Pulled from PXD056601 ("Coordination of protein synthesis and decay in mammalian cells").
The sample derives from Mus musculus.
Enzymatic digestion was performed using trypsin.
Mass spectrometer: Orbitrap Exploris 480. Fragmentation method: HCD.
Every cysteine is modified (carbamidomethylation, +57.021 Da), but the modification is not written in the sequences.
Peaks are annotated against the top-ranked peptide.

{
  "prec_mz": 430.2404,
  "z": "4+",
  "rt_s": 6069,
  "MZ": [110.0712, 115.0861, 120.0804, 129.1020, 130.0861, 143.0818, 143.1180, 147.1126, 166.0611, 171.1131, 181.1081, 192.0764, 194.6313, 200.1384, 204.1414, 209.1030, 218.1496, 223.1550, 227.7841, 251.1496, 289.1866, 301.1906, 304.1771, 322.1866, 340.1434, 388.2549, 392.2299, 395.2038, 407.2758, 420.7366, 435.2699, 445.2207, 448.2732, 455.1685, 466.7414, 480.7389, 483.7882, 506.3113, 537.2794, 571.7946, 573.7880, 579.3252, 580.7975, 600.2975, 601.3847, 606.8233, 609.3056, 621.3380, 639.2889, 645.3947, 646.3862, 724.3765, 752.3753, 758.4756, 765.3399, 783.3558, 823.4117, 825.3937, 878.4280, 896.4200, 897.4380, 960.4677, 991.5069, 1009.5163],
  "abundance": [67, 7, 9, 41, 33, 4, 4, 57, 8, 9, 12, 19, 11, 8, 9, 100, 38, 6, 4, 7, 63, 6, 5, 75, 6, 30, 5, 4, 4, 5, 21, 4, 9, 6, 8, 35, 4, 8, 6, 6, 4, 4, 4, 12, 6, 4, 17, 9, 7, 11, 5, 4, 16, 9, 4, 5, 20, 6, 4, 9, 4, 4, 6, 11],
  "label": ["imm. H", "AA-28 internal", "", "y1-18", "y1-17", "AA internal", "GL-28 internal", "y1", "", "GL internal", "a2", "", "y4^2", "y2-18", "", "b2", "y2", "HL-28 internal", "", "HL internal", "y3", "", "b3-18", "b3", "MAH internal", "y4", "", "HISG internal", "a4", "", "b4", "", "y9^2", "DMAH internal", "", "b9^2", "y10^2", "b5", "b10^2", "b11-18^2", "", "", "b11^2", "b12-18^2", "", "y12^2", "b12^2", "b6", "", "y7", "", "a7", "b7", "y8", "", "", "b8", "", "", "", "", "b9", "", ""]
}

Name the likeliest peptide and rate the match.
AHLLADMAHISGLVAAK
Certainty: 0.99
Alternative assignments: none found

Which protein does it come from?
Serine hydroxymethyltransferase, mitochondrial (Shmt2, Q9CZN7), residues 246 to 262.

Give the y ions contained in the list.
y1, y2, y3, y4, y7, y8, y9, y10 and y12.

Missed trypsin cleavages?
No, none.